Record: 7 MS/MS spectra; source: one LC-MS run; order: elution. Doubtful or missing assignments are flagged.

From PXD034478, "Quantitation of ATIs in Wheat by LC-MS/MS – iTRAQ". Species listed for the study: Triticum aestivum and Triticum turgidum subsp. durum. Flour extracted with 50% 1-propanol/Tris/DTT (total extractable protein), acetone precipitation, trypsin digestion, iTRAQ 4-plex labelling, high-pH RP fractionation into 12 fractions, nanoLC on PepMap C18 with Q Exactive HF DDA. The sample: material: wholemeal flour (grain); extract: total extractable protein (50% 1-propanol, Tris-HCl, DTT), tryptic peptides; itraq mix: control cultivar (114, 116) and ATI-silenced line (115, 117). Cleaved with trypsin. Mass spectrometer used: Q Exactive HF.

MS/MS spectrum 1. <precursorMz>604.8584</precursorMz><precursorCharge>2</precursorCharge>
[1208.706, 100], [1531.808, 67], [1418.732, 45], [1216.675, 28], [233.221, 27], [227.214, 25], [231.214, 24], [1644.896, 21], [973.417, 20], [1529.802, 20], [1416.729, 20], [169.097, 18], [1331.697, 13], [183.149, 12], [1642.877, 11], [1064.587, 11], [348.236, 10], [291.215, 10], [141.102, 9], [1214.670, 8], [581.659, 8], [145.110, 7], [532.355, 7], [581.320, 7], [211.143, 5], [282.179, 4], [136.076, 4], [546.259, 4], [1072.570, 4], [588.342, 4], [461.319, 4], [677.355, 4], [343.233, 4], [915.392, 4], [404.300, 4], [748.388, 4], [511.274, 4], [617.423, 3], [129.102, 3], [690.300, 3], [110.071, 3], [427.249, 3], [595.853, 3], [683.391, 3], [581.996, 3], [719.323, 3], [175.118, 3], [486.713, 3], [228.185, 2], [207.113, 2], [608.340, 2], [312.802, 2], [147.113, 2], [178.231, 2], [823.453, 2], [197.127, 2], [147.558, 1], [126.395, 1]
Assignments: 1208.706 parent, 348.236 y2, 291.215 y1, 145.110 whole tag, 532.355 y4, 546.259 b5-H2O, 461.319 y3, 677.355 b6, 748.388 b7, 595.853 parent-H2O^2+
Proposed peptide: (+144.10)-SGSSTIAIGK(+144.10) (confidence 70%) or other (confidence 30%)

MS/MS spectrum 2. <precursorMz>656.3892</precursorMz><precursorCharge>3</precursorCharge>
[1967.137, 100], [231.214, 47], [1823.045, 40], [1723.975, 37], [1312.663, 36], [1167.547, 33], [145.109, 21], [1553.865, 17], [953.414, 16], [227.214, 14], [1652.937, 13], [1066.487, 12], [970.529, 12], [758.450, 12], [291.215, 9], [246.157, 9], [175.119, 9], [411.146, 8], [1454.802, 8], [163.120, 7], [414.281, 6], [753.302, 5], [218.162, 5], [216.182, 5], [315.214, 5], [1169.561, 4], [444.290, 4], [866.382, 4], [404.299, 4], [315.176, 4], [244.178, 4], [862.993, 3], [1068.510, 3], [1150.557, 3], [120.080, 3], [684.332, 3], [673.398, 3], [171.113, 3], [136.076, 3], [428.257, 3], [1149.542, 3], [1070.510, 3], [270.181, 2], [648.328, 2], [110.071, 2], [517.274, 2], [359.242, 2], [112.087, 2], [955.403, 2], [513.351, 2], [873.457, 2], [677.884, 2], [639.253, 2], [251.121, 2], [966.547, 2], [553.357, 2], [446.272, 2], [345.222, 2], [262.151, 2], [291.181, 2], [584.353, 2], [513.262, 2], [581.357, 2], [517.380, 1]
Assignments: 1967.137 parent, 1723.975 y16, 145.109 whole tag, 1553.865 y14, 1652.937 y15, 970.529 y9, 758.450 y7, 175.119 y1, 1454.802 y13, 414.281 b3, 216.182 a1, 315.214 b2, 244.178 b1, 270.181 internal AVV, 112.087 R-NH3 immonium, 513.351 b4
Proposed peptide: (+144.10)-VAVVTINRPDALNALTR (confidence 70%) or other (confidence 30%)

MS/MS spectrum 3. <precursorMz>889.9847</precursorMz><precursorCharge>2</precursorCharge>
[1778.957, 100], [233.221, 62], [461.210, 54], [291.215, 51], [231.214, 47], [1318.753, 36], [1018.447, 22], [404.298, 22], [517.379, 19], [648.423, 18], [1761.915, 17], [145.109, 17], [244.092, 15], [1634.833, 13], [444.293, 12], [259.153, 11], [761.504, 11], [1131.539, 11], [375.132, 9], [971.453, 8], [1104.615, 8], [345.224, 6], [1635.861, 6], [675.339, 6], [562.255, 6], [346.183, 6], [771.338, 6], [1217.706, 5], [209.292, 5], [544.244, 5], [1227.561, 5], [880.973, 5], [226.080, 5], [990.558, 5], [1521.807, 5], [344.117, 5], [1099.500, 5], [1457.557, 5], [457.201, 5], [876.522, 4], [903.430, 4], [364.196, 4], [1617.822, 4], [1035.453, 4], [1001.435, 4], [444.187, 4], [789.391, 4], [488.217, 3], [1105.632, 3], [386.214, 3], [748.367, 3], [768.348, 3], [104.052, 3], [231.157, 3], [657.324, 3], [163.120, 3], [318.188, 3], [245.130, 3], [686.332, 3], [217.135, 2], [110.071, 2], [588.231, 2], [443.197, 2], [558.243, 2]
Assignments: nothing assigned
Proposed peptide: none found

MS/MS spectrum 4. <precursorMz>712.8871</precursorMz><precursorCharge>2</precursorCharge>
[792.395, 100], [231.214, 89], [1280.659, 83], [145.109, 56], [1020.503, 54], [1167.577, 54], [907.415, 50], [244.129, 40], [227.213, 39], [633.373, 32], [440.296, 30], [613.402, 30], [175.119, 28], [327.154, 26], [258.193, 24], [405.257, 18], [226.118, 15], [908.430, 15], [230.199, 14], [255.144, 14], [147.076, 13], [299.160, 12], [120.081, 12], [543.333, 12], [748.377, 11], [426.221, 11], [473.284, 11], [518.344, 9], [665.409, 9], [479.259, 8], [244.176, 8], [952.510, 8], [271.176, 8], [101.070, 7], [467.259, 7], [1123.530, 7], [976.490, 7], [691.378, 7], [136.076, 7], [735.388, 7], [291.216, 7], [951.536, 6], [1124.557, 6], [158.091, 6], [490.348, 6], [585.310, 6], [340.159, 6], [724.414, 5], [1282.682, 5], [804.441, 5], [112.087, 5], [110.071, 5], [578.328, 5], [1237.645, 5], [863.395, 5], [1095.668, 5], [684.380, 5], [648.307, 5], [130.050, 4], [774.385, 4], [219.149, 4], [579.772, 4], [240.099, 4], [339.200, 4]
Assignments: 792.395 y8, 145.109 whole tag, 1020.503 y10, 1167.577 y11, 907.415 y9, 633.373 b4, 175.119 y1, 258.193 b1, 405.257 b2, 230.199 a1, 255.144 y2-NH3, 120.081 F immonium, 518.344 b3, 735.388 y7, 158.091 y1-NH3, 490.348 a3, 804.441 b7, 112.087 R-NH3 immonium, 774.385 y8-H2O
Proposed peptide: (+144.10)-LFLDGGGTFTPR (confidence 95%)
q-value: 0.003

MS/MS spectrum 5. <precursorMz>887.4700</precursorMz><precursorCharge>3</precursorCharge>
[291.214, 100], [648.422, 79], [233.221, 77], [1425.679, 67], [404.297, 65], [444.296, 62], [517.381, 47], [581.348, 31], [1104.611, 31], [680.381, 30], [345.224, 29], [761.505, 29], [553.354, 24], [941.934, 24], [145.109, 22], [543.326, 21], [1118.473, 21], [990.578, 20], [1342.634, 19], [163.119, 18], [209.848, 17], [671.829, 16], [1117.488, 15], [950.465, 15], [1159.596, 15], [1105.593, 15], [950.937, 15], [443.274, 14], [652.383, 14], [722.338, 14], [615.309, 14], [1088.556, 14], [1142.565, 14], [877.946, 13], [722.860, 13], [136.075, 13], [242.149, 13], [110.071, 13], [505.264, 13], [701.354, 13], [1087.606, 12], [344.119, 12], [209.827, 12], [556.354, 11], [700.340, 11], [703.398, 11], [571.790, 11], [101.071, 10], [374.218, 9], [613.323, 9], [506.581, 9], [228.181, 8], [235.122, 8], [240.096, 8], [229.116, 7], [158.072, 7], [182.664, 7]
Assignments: nothing assigned
Proposed peptide: none found

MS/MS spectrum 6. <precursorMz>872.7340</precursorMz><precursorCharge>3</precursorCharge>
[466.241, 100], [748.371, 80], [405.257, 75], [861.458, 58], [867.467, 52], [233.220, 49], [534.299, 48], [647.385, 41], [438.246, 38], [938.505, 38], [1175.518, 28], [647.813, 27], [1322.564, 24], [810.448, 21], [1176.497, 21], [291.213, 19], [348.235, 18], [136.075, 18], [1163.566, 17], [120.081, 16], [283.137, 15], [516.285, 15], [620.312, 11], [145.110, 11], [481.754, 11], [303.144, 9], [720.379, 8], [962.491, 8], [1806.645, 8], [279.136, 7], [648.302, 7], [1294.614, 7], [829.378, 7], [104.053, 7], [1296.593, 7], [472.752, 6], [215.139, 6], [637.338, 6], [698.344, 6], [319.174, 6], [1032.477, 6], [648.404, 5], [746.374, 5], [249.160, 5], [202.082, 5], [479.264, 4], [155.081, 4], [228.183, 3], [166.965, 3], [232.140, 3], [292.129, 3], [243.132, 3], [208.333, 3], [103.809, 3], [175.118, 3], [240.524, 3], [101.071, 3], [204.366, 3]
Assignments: nothing assigned
Proposed peptide: none found

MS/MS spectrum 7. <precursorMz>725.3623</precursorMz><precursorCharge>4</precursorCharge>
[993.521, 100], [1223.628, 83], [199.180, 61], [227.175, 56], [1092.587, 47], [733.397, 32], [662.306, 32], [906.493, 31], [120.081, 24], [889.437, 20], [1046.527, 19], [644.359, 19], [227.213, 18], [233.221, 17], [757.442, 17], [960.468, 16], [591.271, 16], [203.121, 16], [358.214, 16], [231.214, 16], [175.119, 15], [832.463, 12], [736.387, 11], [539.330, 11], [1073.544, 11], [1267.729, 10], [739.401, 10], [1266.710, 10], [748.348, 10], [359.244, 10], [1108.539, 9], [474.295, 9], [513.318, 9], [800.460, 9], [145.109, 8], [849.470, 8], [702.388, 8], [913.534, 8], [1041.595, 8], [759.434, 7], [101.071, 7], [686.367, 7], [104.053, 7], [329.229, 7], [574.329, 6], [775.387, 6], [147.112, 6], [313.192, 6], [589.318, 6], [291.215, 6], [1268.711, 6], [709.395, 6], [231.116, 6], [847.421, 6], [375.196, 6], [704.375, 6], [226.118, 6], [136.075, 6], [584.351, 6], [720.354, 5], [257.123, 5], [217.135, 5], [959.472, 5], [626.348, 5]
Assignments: nothing assigned
Proposed peptide: unassigned